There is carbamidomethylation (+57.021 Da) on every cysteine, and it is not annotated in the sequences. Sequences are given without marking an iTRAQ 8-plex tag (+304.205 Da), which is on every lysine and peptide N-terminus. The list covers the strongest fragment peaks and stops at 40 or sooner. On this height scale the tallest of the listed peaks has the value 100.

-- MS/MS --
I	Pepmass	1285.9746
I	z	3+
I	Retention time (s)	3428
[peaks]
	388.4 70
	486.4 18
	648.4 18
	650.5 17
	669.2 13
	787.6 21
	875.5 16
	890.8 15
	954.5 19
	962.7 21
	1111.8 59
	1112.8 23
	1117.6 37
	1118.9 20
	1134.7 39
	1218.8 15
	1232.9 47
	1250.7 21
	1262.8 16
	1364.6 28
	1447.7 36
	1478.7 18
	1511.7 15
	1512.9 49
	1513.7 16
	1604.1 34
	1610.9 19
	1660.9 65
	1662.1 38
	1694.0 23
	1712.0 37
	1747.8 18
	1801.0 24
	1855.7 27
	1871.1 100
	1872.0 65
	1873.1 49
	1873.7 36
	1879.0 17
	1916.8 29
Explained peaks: [(890.8, "y7"), (1117.6, "y9 +IN"), (1232.9, "y10 +D"), (1660.9, "y14"), (1871.1, "y16 +PI"), (954.5, "y25+++"), (1111.8, "b8"), (1511.7, "b12"), (1610.9, "b13 +V"), (1712.0, "b14 +T"), (875.5, "b22+++"), (648.4, "b3-H2O or b10++"), (1364.6, "y24-H2O++ or y24-NH3++"), (1694.0, "b14-H2O or y31-H2O++"), (1112.8, "b8 M+1"), (1662.1, "y14 M+1"), (1872.0, "y16 M+1")]
Hits: {"M(ox)TIAGTTDSPTDVTHHPIPSEDDINFILNEVR": "90%"}
Modifications: oxidation on M1; Error: +2.1 ppm; Bond coverage: 10 of 31; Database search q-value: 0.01; From protein: Glycerol-3-phosphate dehydrogenase, mitochondrial (Gpd2, P35571); Position in protein: 349-380; Observed mass: 3854.902 Da

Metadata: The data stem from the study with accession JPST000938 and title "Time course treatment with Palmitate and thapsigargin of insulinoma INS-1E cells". Sample source (organism): Rattus rattus. Sample conditions: material: INS-1E insulinoma cells; strain: INS-1E. The enzyme used for digestion was trypsin. Instrument: LTQ Orbitrap Velos, CID. Fragment m/z values are accurate only to about 0.5.